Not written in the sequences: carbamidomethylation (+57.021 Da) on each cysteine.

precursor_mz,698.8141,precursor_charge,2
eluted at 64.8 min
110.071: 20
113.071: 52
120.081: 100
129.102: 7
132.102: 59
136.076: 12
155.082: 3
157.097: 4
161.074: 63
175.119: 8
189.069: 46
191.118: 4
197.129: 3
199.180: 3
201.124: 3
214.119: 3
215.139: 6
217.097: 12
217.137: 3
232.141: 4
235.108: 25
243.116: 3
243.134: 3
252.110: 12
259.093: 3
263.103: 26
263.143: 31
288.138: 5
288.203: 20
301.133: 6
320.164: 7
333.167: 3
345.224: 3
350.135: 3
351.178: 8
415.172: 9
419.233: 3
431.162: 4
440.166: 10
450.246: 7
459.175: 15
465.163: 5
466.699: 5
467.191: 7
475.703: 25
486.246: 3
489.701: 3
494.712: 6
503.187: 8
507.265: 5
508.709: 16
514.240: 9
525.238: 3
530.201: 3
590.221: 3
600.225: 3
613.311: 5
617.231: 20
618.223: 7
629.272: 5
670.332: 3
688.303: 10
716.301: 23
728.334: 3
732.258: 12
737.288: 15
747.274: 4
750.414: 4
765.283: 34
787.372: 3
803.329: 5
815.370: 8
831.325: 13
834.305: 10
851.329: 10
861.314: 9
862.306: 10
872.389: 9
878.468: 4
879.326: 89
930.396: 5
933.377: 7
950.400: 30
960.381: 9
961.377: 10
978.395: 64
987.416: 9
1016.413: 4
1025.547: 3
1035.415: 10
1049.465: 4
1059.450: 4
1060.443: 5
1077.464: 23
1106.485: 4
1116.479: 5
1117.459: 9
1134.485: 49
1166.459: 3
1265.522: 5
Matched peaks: imm. F (120.081), b7 (879.326), b8 (978.395), int(GM-CO) (161.074), y1 (132.102), b10 (1134.485), int(GM) (189.069), b6 (765.283), y2 (263.143), a8 (950.400), b2 (263.103), a2 (235.108), b9 (1077.464), imm. H (110.071), a6 (737.288), imm. Y (136.076), int(HN) (252.110), a7 (851.329), b7-NH3 (862.306), b8-NH3 (961.377), b7++ (440.166), b8-H2O (960.381), int(YHN) (415.172), int(YHNV) (514.240), b7-H2O (861.314), b10-NH3 (1117.459), int(HNV) (351.178), int(SDYH) (503.187), y3 (320.164), int(HNVV) (450.246), int(VG-CO) (129.102), b9-NH3 (1060.443), b10-H2O (1116.479), b11 (1265.522), int(VGM) (288.138), b4 (465.163), a9 (1049.465), a10 (1106.485), b9-H2O (1059.450), int(VG) (157.097), b7-H2O++ (431.162), b6-H2O (747.274), int(NV) (214.119), int(DYHN) (530.201), b3 (350.135), y4 (419.233), b8++ (489.701)
Assignment: FDSDYHNVVGML
Posterior probability: 0.99
Mods: none | Theoretical neutral mass: 1395.6129 Da | Mass error: +0.5 ppm | Backbone bonds with an ion: 9 of 11 | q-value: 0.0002 | Termini: one end was not made by the enzyme | Residues the ladder does not order: F1-D2, Y5-H6

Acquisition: Proteins were subjected to digestion with trypsin. The measurements used Orbitrap Exploris 480 as the mass spectrometer and HCD for fragmentation.